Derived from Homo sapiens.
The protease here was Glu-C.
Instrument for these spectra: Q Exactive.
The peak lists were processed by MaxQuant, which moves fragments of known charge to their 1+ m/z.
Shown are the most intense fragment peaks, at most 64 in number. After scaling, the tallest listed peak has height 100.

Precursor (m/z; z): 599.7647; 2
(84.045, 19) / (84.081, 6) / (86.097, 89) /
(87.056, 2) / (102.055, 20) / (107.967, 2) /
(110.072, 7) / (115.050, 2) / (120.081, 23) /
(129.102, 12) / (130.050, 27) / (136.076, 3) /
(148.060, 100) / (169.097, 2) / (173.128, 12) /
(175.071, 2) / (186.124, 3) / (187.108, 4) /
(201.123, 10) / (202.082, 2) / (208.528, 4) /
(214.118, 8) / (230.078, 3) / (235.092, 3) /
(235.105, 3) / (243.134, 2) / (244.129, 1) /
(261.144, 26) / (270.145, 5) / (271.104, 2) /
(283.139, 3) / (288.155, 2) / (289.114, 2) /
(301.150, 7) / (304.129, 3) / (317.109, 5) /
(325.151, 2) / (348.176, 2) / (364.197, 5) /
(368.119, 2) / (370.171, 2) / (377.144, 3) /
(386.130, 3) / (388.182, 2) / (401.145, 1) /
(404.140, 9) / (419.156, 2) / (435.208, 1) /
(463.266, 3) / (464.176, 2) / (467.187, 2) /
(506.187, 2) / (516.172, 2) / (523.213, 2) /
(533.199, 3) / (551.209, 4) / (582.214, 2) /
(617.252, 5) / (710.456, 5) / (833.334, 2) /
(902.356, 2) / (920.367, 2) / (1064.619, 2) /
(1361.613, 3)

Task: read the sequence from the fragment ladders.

A precursor at m/z 599.7647 with charge 2+ means a neutral mass of 1197.515 Da.

y ions read from the C-terminal end; the starting point is water plus a proton (19.018):
y1 148.060: +129.042 = E
y2 261.144: +113.084 = L/I
y3 348.176: +87.032 = S
y4 435.208: +87.032 = S
Delta mass, final y ion to intact peptide (MH+): 763.31 = an unread stretch

The b series is read from the N-terminus and starts from a proton (1.007):
b 115.050: +114.043 = tentatively N, or G + G
b 214.118: +99.068 = V
b 301.150: +87.032 = S
b 388.182: +87.032 = S
b 617.252: +229.070 = a gap that may be D + N (this step gives no order)

b 617.252 plus y 435.208 differs from the neutral mass plus two protons by 147.07 = F

These steps get as far as {114.043}VSS{229.070}FSSLE, leaving the gaps open. I and L are not distinguished.

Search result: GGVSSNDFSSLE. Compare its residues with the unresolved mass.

114.043 = GG (calculated 114.043)
229.070 = ND (calculated 229.070)
Whole peptide: calculated 1197.515 Da, measured 1197.515.

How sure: 0.99
Matched peaks: 148.060 y1+; 261.144 y2+; 348.176 y3+; 435.208 y4+; 115.050 b2+; 214.118 b3+; 301.150 b4+; 388.182 b5+; 617.252 b7+; 130.050 y1-H2O+; 243.134 y2-H2O+; 283.139 b4-H2O+; 370.171 b5-H2O+; 833.334 b9-H2O+; 920.367 b10-H2O+; 87.056 a2+; 186.124 a3+; 169.097 internal-VS-H2O; 173.128 internal-SL-CO; 175.071 internal-SS; 187.108 internal-VS; 201.123 internal-SL; 202.082 internal-SN; 230.078 internal-ND; 235.105 internal-FS; 244.129 internal-GVS; 270.145 internal-SSL-H2O; 271.104 internal-SSN-H2O; 288.155 internal-SSL; 289.114 internal-SSN; 317.109 internal-SND; 377.144 internal-NDF; 404.140 internal-SSND; 464.176 internal-SNDF; 84.045 imm E-H2O; 86.097 imm L/I; 102.055 imm E; 120.081 imm F